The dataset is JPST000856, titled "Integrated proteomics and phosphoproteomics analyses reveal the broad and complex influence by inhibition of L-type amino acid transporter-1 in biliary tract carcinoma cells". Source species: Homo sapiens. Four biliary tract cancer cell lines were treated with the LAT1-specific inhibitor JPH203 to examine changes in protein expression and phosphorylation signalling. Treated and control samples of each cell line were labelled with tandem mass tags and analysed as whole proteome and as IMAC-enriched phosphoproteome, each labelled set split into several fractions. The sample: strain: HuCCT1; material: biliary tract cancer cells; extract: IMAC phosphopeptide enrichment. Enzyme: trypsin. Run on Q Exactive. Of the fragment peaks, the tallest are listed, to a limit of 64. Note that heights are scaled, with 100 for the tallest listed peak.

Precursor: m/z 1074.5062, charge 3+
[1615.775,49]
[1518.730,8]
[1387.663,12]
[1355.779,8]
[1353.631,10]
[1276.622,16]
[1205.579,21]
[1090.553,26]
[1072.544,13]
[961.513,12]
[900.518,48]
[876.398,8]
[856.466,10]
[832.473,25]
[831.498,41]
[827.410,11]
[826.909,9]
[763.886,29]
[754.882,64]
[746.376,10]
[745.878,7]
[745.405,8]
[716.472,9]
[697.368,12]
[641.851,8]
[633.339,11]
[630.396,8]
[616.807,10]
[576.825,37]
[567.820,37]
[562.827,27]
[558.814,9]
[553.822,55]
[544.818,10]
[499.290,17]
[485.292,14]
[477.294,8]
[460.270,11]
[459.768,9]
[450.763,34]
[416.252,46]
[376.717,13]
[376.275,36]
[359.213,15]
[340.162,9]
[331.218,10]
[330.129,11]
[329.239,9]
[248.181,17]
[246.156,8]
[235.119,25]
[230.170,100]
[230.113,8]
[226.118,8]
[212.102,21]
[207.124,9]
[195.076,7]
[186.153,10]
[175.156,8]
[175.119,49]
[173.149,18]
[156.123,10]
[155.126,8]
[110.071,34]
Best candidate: [TMT6plex]-EK[TMT6plex]DS[Phospho]PHMQDPNQADEEAMTQIIR
Match probability: 99%
Molecular formula: C125[13C]8H216N35[15N]2O49PS2
Mass error: +1.0 ppm
Intensity explained: 64%
Protein: Nuclear transcription factor Y subunit alpha (NFYA, P23511)
Protein positions: 323-345
Organism: Homo sapiens
Precursor neutral mass: 3220.497 Da
Fragment annotation:
[1615.775,49] = y14
[1518.730,8] = y13
[1387.663,12] = y12-NH3
[1355.779,8] = ?
[1353.631,10] = ?
[1276.622,16] = y11
[1205.579,21] = y10
[1090.553,26] = y9
[1072.544,13] = y9-H2O
[961.513,12] = y8
[900.518,48] = b4-H3PO4
[876.398,8] = ?
[856.466,10] = ?
[832.473,25] = y7
[831.498,41] = b3
[827.410,11] = ?
[826.909,9] = ?
[763.886,29] = ?
[754.882,64] = b9-H3PO4^2
[746.376,10] = ?
[745.878,7] = ?
[745.405,8] = ?
[716.472,9] = b2
[697.368,12] = b8-H3PO4^2
[641.851,8] = ?
[633.339,11] = b7-H3PO4^2
[630.396,8] = y5
[616.807,10] = b6^2
[576.825,37] = ?
[567.820,37] = b6-H3PO4^2
[562.827,27] = ?
[558.814,9] = ?
[553.822,55] = ?
[544.818,10] = ?
[499.290,17] = b5-H3PO4^2
[485.292,14] = ?
[477.294,8] = ?
[460.270,11] = ?
[459.768,9] = ?
[450.763,34] = b4-H3PO4^2
[416.252,46] = b3^2
[376.717,13] = ?
[376.275,36] = ?
[359.213,15] = b1
[340.162,9] = int. PNQ
[331.218,10] = a1
[330.129,11] = int. EEA
[329.239,9] = ?
[248.181,17] = ?
[246.156,8] = ?
[235.119,25] = int. PH
[230.170,100] = tag ion
[230.113,8] = int. TQ
[226.118,8] = ?
[212.102,21] = int. PN
[207.124,9] = int. PH-CO
[195.076,7] = ?
[186.153,10] = ?
[175.156,8] = ?
[175.119,49] = y1
[173.149,18] = ?
[156.123,10] = ?
[155.126,8] = ?
[110.071,34] = Imm-H